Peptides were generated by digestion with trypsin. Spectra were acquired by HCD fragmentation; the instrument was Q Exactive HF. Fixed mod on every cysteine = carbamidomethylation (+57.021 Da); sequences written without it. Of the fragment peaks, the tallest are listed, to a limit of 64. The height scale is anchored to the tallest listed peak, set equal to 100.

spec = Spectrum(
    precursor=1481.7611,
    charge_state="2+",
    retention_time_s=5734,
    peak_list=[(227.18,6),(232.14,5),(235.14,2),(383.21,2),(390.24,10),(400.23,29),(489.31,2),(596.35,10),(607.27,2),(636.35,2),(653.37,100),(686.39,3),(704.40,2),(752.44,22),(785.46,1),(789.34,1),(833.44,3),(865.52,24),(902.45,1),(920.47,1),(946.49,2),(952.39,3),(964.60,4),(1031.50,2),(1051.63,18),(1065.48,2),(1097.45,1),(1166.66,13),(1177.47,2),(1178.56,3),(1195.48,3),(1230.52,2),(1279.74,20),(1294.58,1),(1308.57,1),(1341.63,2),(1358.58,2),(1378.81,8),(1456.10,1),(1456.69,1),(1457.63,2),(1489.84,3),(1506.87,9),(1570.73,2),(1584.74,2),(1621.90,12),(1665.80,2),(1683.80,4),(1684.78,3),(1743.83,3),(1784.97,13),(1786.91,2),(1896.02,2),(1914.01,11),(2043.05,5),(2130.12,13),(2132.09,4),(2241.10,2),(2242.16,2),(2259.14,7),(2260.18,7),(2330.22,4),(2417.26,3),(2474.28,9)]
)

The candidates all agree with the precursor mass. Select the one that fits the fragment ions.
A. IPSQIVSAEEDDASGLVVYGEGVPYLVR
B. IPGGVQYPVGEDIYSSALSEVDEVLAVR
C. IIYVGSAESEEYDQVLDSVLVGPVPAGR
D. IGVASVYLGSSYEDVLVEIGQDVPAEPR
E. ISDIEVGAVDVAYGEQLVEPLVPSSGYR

(C)
The b and y ions that match come to 0 for A, 0 for B, 26 for C, 0 for D and 0 for E.

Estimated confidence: 99%
Identified fragments: 653.37: y7; 400.23: y4; 865.52: y9; 752.44: y8; 1279.74: y13; 1051.63: y11; 1166.66: y12; 1784.97: y17; 1621.90: y16; 1914.01: y18; 596.35: y6; 390.24: b3; 1506.87: y15; 1378.81: y14; 2259.14: y21; 227.18: b2; 2043.05: y19; 232.14: y2; 964.60: y10; 1683.80: b15; 1178.56: b11; 833.44: b8; 1489.84: y15-NH3; 686.39: b7-H2O; 383.21: y4-NH3; 489.31: b4; 1031.50: b10-H2O; 2241.10: y21-H2O; 636.35: y7-NH3; 1341.63: b12; 1665.80: b15-H2O; 704.40: b7; 1896.02: y18-H2O; 902.45: b9-H2O; 920.47: b9